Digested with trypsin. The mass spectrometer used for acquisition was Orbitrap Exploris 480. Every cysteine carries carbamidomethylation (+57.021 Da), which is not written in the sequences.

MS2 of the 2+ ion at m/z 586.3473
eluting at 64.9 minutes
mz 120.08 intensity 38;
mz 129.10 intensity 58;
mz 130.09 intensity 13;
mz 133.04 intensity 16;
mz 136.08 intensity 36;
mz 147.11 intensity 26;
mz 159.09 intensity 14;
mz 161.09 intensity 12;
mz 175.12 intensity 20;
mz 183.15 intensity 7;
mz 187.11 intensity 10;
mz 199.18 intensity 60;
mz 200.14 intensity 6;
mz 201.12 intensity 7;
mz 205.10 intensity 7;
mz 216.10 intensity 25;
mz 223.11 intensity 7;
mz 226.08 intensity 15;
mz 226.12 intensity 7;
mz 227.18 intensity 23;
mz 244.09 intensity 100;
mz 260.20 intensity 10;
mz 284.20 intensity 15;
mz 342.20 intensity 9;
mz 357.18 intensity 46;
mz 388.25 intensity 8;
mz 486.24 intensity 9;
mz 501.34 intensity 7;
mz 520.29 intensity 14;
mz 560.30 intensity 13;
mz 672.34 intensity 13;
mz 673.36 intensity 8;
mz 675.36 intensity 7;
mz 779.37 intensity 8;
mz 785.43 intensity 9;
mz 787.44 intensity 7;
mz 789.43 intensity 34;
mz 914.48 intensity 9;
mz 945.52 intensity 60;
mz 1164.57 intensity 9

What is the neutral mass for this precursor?
1170.680 Da, which is the difference m/z − 1.00728 multiplied by 2.

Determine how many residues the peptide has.
Length: 11 residues.

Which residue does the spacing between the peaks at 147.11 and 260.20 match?
The step is 113.09; leucine or isoleucine (L/I) has residue mass 113.08 and matches it.

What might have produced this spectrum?
LLGVCQLGALK [confident]

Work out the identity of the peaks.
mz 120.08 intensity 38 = ?;
mz 129.10 intensity 58 = y1-H2O+;
mz 130.09 intensity 13 = y1-NH3+;
mz 133.04 intensity 16 = immonium C(cam);
mz 136.08 intensity 36 = ?;
mz 147.11 intensity 26 = y1+;
mz 159.09 intensity 14 = ?;
mz 161.09 intensity 12 = ?;
mz 175.12 intensity 20 = ?;
mz 183.15 intensity 7 = ?;
mz 187.11 intensity 10 = ?;
mz 199.18 intensity 60 = a2+;
mz 200.14 intensity 6 = ?;
mz 201.12 intensity 7 = ?;
mz 205.10 intensity 7 = ?;
mz 216.10 intensity 25 = ?;
mz 223.11 intensity 7 = ?;
mz 226.08 intensity 15 = ?;
mz 226.12 intensity 7 = ?;
mz 227.18 intensity 23 = b2+;
mz 244.09 intensity 100 = ?;
mz 260.20 intensity 10 = y2+;
mz 284.20 intensity 15 = b3+;
mz 342.20 intensity 9 = ?;
mz 357.18 intensity 46 = ?;
mz 388.25 intensity 8 = y4+;
mz 486.24 intensity 9 = ?;
mz 501.34 intensity 7 = y5+;
mz 520.29 intensity 14 = ?;
mz 560.30 intensity 13 = ?;
mz 672.34 intensity 13 = ?;
mz 673.36 intensity 8 = ?;
mz 675.36 intensity 7 = ?;
mz 779.37 intensity 8 = ?;
mz 785.43 intensity 9 = ?;
mz 787.44 intensity 7 = ?;
mz 789.43 intensity 34 = y7+;
mz 914.48 intensity 9 = ?;
mz 945.52 intensity 60 = y9+;
mz 1164.57 intensity 9 = ?

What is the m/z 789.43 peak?
The peak at m/z 789.43 comes from y7+, that is, the last 7 residues (CQLGALK), charge 1+.